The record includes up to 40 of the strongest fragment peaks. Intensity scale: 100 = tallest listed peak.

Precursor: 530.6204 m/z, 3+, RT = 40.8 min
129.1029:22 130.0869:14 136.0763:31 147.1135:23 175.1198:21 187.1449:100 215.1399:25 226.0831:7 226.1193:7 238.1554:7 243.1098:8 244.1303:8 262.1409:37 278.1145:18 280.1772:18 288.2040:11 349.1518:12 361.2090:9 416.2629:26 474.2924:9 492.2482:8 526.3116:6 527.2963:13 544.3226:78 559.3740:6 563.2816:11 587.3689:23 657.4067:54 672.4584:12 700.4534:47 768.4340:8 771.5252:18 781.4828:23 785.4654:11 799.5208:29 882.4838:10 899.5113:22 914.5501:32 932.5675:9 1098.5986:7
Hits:
1. TIYNAQNQLQQLR (prob. 0.99)
PTMs: none
Mass error: +4.5 ppm
Protein match: Pleckstrin homology domain-containing family G member 5 (PLEKHG5, O94827)
Location: 678-690
Organism: Homo sapiens
Residues whose order the peaks leave open: T1-I2, Y3-N4
Ions assigned:
129.1029 22 unassigned
130.0869 14 unassigned
136.0763 31 Y immonium
147.1135 23 unassigned
175.1198 21 y1
187.1449 100 a2
215.1399 25 b2
226.0831 7 unassigned
226.1193 7 unassigned
238.1554 7 unassigned
243.1098 8 int QN
244.1303 8 unassigned
262.1409 37 unassigned
278.1145 18 int YN
280.1772 18 unassigned
288.2040 11 y2
349.1518 12 int YNA
361.2090 9 unassigned
416.2629 26 y3
474.2924 9 unassigned
492.2482 8 b4
526.3116 6 y4-H2O
527.2963 13 y4-NH3
544.3226 78 y4
559.3740 6 unassigned
563.2816 11 b5
587.3689 23 unassigned
657.4067 54 y5
672.4584 12 unassigned
700.4534 47 unassigned
768.4340 8 y6-NH3
771.5252 18 unassigned
781.4828 23 unassigned
785.4654 11 y6
799.5208 29 unassigned
882.4838 10 y7-NH3
899.5113 22 y7
914.5501 32 unassigned
932.5675 9 unassigned
1098.5986 7 y9

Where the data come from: The material is from Homo sapiens. Peptide fragmentation: HCD.